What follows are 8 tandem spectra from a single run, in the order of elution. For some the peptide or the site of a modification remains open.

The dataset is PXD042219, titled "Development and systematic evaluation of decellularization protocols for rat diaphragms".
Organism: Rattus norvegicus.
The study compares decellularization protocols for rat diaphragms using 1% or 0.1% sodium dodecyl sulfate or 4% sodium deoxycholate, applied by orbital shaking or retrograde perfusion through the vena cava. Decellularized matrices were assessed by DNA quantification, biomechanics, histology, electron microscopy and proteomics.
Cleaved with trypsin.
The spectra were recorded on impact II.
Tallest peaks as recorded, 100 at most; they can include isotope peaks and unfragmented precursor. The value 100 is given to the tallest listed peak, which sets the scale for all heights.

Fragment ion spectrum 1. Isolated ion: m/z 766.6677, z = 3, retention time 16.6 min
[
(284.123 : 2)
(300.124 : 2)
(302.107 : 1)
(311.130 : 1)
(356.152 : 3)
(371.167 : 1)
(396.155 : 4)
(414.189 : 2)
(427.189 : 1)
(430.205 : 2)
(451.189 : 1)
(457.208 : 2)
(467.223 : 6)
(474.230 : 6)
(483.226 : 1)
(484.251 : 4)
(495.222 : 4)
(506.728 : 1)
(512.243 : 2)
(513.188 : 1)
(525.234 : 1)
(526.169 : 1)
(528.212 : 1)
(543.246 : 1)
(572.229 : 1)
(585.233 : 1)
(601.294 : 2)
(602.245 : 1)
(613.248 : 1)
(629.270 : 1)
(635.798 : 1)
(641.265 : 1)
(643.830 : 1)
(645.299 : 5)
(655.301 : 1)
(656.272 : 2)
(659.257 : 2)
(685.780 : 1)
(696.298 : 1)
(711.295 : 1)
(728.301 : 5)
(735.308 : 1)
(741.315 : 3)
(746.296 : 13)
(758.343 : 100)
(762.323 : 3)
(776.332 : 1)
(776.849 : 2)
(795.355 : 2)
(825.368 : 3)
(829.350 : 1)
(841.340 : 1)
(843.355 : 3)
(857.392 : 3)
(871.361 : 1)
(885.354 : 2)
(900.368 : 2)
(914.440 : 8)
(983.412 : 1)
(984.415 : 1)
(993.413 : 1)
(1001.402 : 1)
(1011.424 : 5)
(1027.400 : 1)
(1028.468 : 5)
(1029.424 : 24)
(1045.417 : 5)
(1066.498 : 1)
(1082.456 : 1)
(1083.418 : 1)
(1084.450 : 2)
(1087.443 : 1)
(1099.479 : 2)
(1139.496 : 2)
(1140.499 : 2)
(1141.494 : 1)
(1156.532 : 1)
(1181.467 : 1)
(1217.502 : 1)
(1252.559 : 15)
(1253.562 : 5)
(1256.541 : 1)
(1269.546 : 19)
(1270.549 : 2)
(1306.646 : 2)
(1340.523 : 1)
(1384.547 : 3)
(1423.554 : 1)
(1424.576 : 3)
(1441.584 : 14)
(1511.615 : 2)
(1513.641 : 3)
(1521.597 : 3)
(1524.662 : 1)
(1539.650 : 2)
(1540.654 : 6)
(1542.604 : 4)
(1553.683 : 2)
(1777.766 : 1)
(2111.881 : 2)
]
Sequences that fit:
1) GEDGKDGSPGEP(ox)GANGVP(ox)GNP(ox)GER (more likely than not, 75%)
Measured neutral mass: 2296.981 Da
Identified fragments:
* 284.123 = internal PGE
* 371.167 = y_7-NH3^2
* 457.208 = y_4-NH3
* 474.230 = y_4
* 512.243 = internal P(ox)GANGV
* 525.234 = internal PGEP(ox)GA
* 602.245 = b_6
* 641.265 = b_7-H2O
* 645.299 = y_6
* 659.257 = b_7
* 741.315 = y_7-NH3
* 746.296 = b_8
* 758.343 = y_7
* 762.323 = b_17-NH3^2
* 776.849 = y_16^2
* 843.355 = b_9
* 900.368 = b_10
* 914.440 = y_9
* 1028.468 = y_10
* 1029.424 = b_11
* 1139.496 = y_12-NH3
* 1140.499 = y_12-NH3 M+1
* 1141.494 = y_12-NH3 M+2
* 1156.532 = y_12
* 1181.467 = b_13-H2O
* 1252.559 = y_13-NH3
* 1253.562 = y_13-NH3 M+1
* 1384.547 = b_15
* 1423.554 = b_16-H2O
* 1424.576 = b_16-NH3
* 1441.584 = b_16
* 1540.654 = b_17
* 2111.881 = y_22

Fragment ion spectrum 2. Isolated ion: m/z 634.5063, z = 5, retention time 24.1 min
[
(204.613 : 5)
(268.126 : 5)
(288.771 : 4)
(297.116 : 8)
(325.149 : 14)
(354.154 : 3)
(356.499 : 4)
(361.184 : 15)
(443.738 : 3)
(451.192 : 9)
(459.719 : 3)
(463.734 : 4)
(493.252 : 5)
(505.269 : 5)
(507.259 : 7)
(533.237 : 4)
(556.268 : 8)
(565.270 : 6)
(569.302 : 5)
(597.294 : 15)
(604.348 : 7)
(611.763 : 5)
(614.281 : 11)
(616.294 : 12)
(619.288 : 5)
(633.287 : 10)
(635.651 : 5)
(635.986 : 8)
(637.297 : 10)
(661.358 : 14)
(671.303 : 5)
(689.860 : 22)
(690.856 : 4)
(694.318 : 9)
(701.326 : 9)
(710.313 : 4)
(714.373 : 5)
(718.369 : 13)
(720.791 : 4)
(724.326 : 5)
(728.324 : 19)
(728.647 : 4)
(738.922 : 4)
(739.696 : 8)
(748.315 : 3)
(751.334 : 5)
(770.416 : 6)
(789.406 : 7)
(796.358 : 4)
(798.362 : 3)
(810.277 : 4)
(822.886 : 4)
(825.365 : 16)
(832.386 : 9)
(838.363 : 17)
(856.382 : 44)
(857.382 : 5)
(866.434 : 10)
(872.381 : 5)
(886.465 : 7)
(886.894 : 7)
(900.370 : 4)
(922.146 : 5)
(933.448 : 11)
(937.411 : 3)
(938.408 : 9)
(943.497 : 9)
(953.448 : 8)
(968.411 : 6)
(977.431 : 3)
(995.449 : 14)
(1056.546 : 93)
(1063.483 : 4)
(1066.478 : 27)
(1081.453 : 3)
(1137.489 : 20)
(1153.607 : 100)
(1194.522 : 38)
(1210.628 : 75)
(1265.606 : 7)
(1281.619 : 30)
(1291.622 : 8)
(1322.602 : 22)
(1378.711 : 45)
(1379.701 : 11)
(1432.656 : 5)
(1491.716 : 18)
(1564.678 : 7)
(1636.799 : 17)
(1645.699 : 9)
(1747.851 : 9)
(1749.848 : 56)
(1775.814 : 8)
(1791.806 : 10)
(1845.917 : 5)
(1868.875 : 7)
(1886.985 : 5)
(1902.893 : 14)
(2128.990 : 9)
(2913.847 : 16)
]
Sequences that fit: no confident match
Measured neutral mass: 3167.495 Da

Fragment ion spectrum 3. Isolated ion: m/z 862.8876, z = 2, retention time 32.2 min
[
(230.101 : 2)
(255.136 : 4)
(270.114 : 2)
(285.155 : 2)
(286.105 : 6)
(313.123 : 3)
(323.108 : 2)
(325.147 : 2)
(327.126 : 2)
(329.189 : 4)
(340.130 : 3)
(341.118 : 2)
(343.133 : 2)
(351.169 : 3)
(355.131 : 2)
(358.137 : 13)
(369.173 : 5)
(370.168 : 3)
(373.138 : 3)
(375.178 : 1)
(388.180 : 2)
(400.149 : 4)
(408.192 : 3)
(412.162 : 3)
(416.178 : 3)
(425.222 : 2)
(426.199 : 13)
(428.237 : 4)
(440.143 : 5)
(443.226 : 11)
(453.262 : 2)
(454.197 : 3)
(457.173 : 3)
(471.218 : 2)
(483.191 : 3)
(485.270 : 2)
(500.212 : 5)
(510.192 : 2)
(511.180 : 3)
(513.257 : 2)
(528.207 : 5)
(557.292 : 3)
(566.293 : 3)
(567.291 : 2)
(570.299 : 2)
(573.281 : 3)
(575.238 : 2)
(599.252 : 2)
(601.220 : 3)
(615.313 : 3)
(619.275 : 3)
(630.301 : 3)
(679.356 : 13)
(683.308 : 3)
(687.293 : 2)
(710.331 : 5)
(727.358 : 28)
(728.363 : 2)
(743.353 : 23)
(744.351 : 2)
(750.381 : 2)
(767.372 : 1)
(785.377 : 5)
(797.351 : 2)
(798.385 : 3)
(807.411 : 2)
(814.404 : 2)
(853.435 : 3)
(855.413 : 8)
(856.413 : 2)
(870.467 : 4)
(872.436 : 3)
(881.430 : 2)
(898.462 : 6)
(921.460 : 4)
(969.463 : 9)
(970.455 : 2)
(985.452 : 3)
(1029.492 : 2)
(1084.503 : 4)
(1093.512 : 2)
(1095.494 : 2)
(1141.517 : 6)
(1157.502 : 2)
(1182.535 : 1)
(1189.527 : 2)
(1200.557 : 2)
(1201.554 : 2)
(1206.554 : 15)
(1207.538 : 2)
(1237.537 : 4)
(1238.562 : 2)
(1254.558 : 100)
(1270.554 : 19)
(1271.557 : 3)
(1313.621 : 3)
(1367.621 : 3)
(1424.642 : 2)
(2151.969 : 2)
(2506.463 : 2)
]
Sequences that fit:
1) GENGLP(ox)GDNGAPGPM(ox)GPR (about even, 40%)
2) GENGLP(ox)GDNGAPGP(ox)MGPR (less likely, 25%)
3) GENGLP(ox)GDNGAP(ox)GPMGPR (less likely, 5%)
Measured neutral mass: 1723.761 Da
Identified fragments under the best match:
* 285.155 = internal NGL
* 286.105 = internal P(ox)GD
* 329.189 = y_3
* 340.130 = b_4-H2O
* 358.137 = b_4
* 400.149 = internal P(ox)GDN
* 443.226 = a_5
* 454.197 = b_5-NH3
* 471.218 = b_5
* 528.207 = internal P(ox)GDNGA
* 573.281 = y_5
* 619.275 = y_13-NH3^2
* 630.301 = y_6
* 710.331 = y_7-NH3
* 727.358 = y_7
* 728.363 = y_7 M+1
* 798.385 = y_8
* 855.413 = y_9
* 856.413 = y_9 M+1
* 969.463 = y_10
* 1084.503 = y_11
* 1141.517 = y_12
* 1237.537 = y_13-NH3
* 1254.558 = y_13
* 1367.621 = y_14
* 1424.642 = y_15

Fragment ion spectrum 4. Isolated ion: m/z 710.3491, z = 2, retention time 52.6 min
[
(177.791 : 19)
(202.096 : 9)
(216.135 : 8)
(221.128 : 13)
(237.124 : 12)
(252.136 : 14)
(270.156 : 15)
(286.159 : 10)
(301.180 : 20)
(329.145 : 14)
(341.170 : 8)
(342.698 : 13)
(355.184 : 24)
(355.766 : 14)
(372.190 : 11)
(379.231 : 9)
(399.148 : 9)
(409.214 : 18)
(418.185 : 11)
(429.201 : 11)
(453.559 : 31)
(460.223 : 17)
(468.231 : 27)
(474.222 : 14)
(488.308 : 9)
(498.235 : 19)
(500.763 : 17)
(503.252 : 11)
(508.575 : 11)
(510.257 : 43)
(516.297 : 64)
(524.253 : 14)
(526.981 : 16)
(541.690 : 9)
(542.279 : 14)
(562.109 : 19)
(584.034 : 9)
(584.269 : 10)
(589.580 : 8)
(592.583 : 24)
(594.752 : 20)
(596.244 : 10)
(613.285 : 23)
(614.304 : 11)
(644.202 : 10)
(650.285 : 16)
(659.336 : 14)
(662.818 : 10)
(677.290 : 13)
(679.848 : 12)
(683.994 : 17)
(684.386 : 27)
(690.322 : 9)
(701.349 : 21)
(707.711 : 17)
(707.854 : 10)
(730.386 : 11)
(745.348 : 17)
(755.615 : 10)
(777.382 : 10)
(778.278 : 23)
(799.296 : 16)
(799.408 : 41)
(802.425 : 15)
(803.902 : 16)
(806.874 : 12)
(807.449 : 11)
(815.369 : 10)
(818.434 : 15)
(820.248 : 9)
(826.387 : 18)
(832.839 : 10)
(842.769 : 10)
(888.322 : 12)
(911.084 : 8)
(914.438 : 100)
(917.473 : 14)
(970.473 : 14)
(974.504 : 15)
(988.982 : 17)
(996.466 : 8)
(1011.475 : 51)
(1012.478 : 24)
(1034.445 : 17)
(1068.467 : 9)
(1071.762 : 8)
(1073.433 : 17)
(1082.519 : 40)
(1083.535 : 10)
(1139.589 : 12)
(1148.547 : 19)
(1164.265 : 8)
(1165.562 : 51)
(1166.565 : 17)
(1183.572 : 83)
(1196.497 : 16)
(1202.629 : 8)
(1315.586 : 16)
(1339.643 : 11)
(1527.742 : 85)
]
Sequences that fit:
1) HPPLAPADDPATFA (almost certain, 99%)
Molecular formula: C65H94N16O20; Precursor error: +0.4 ppm; Cleavages seen: 7 of 13; Measured neutral mass: 1418.684 Da; Order not fixed by the main ion series: H1-A5, P6-A7, F13-A14
Identified fragments:
* 237.124 = y_2
* 342.698 = b_7^2
* 409.214 = y_4
* 516.297 = b_5
* 684.386 = b_7
* 701.349 = parent-H2O^2
* 799.408 = b_8
* 914.438 = b_9
* 1011.475 = b_10
* 1012.478 = b_10 M+1
* 1082.519 = b_11
* 1165.562 = b_12-H2O
* 1166.565 = b_12-H2O M+1
* 1183.572 = b_12

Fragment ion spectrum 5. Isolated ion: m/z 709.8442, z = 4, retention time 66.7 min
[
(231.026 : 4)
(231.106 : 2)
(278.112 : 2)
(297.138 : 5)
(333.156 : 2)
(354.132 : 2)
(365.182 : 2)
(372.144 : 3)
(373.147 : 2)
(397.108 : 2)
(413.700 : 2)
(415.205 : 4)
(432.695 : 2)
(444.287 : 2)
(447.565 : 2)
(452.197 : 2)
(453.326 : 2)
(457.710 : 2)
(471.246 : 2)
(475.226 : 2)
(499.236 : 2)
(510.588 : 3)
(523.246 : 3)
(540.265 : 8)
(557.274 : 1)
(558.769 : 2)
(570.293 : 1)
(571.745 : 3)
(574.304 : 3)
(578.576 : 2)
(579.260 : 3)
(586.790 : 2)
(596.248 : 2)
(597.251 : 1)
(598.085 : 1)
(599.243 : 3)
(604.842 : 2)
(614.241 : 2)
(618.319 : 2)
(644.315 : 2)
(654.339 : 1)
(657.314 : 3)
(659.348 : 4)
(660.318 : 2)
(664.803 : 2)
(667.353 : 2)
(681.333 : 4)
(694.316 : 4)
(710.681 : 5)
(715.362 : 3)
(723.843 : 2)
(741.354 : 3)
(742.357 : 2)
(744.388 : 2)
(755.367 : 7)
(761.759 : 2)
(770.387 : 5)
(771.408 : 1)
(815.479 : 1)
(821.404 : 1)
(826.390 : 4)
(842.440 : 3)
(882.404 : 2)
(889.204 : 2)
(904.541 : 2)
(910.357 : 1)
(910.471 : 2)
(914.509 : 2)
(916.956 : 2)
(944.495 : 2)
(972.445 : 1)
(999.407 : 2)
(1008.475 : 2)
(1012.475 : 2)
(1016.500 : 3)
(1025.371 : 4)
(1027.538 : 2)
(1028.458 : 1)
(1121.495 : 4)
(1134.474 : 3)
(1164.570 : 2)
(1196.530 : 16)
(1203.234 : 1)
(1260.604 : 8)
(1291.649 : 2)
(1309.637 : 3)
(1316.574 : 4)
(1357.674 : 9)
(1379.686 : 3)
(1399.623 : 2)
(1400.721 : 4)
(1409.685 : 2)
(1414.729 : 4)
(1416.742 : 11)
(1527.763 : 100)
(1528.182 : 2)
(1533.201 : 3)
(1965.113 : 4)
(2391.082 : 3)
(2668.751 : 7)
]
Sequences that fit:
1) GEQGPAGPP(ox)GFQGLP(ox)GPSGTAGEVGKP(ox)GER (less likely, 35%)
Measured neutral mass: 2835.348 Da
Identified fragments:
* 333.156 = internal GFQ
* 372.144 = b_4
* 579.260 = b_7-H2O
* 659.348 = y_6
* 694.316 = b_8
* 755.367 = y_16-H2O^2
* 944.495 = y_9
* 1121.495 = b_12-H2O
* 1196.530 = b_13
* 1260.604 = y_13
* 1309.637 = b_14
* 1357.674 = y_14
* 1527.763 = y_16

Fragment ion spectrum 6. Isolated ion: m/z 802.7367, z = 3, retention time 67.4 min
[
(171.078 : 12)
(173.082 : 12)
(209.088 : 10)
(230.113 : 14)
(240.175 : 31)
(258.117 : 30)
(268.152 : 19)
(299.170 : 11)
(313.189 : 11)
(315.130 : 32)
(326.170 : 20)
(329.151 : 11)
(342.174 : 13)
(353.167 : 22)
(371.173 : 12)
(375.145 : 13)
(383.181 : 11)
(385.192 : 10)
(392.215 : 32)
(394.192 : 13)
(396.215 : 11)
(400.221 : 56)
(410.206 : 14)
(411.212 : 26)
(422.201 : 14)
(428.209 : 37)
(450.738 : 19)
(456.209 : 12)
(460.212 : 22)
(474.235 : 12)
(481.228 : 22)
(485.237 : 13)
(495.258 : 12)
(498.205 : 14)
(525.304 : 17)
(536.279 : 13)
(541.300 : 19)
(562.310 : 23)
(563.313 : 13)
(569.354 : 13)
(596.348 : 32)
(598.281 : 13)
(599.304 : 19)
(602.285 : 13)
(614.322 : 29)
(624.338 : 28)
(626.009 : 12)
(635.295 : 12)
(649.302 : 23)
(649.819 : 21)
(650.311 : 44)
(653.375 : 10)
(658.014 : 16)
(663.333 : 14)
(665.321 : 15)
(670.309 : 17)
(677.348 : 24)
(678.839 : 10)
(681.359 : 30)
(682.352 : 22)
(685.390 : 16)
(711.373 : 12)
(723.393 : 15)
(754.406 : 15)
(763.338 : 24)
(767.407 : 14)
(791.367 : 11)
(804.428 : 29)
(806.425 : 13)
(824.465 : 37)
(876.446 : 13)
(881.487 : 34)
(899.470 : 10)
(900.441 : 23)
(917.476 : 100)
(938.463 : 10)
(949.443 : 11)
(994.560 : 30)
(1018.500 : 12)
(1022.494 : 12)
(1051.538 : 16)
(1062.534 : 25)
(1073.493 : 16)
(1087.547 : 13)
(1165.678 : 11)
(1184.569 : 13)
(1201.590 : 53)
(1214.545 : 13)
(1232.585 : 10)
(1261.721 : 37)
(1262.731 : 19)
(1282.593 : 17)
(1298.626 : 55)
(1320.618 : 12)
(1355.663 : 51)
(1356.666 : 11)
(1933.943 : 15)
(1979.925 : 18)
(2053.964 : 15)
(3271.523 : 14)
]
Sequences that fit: none found
Measured neutral mass: 2405.188 Da

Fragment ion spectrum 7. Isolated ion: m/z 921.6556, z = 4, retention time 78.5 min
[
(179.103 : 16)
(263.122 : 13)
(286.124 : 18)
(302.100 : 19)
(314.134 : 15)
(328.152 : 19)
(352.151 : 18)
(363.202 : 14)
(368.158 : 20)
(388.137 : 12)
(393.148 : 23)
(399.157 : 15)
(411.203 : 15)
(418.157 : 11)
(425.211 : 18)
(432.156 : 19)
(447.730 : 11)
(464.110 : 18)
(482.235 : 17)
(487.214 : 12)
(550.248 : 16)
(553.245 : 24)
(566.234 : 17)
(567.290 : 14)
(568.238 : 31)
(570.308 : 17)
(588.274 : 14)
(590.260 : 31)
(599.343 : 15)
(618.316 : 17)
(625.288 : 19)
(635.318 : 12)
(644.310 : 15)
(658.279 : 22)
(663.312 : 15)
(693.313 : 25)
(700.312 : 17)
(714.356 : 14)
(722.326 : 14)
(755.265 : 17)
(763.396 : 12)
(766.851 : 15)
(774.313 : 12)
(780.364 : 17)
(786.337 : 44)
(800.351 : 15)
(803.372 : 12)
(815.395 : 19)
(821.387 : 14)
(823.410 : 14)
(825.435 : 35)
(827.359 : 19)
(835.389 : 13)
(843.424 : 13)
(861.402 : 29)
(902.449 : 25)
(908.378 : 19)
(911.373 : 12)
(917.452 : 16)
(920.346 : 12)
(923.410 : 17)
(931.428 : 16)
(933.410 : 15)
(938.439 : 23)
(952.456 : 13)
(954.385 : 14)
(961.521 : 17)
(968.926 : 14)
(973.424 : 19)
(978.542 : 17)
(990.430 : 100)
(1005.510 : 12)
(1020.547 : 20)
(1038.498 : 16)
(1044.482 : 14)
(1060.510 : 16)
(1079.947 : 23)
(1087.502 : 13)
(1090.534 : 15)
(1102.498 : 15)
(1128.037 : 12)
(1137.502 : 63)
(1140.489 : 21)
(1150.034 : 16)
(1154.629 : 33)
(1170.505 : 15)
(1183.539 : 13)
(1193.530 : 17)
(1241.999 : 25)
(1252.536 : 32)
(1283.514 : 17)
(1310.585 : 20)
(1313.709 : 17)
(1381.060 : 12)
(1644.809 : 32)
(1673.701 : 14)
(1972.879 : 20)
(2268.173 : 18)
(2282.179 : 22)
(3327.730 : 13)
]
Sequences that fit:
1) GSQGSQGPAGP(ox)P(ox)GPP(ox)GPP(ox)GPP(ox)GVSGGGYDFGFEGDFYR (less likely, 5%)
2) GSQGSQGPAGPP(ox)GP(ox)P(ox)GPP(ox)GPP(ox)GVSGGGYDFGFEGDFYR (less likely, 5%)
3) GSQGSQGPAGPP(ox)GPP(ox)GP(ox)P(ox)GPP(ox)GVSGGGYDFGFEGDFYR (less likely, 5%)
4) GSQGSQGPAGPP(ox)GPP(ox)GPP(ox)GP(ox)P(ox)GVSGGGYDFGFEGDFYR (less likely, 5%)
Measured neutral mass: 3682.593 Da
Identified fragments under the best match:
* 399.157 = b_5-H2O
* 487.214 = y_8-NH3^2
* 786.337 = y_6
* 827.359 = b_10
* 933.410 = y_7
* 973.424 = y_8-NH3
* 990.430 = y_8
* 1137.502 = y_9
* 1252.536 = y_10
* 1673.701 = y_15

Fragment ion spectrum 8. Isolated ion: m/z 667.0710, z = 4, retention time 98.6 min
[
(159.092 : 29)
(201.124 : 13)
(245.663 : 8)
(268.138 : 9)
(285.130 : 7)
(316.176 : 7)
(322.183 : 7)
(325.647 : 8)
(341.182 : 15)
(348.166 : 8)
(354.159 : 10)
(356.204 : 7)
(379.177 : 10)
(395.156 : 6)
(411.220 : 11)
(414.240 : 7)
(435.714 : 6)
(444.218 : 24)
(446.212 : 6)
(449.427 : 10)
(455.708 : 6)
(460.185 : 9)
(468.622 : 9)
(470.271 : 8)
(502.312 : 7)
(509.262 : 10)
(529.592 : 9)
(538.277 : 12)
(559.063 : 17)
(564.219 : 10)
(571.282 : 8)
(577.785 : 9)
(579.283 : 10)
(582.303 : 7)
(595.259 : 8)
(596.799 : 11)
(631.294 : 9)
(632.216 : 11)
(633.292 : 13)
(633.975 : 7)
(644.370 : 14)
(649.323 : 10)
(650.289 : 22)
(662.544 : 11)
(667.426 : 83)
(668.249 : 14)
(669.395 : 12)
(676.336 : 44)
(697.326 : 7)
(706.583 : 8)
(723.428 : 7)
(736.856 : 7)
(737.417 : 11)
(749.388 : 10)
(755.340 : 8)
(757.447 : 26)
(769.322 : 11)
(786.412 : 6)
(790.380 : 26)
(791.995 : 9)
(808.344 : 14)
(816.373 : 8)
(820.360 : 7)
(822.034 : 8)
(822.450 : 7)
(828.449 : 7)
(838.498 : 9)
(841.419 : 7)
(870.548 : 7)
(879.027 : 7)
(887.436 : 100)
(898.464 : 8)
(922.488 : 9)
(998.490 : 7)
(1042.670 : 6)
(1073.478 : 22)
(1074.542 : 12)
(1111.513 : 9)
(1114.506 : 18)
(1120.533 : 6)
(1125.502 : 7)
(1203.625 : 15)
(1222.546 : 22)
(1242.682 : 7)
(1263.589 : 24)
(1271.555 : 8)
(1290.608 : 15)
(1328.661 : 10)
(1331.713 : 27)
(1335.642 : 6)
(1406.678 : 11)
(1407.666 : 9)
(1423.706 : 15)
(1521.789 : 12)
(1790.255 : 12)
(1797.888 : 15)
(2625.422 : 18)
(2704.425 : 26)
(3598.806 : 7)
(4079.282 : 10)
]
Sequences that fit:
1) HEGAPASWTGDLLAWWPNPQEFR (highly likely, 90%)
Molecular formula: C124H169N33O34; Precursor error: +1.5 ppm; Cleavages seen: 9 of 22; Measured neutral mass: 2664.255 Da; Order not fixed by the main ion series: H1-S7, W8-L12, Q20-E21, F22-R23
Identified fragments:
* 159.092 = imm W
* 322.183 = y_2
* 325.647 = b_7^2
* 435.714 = y_7-NH3^2
* 444.218 = y_7^2
* 579.283 = y_4
* 650.289 = b_7
* 676.336 = y_5
* 790.380 = y_6
* 887.436 = y_7
* 1222.546 = b_12
* 1335.642 = b_13
* 1406.678 = b_14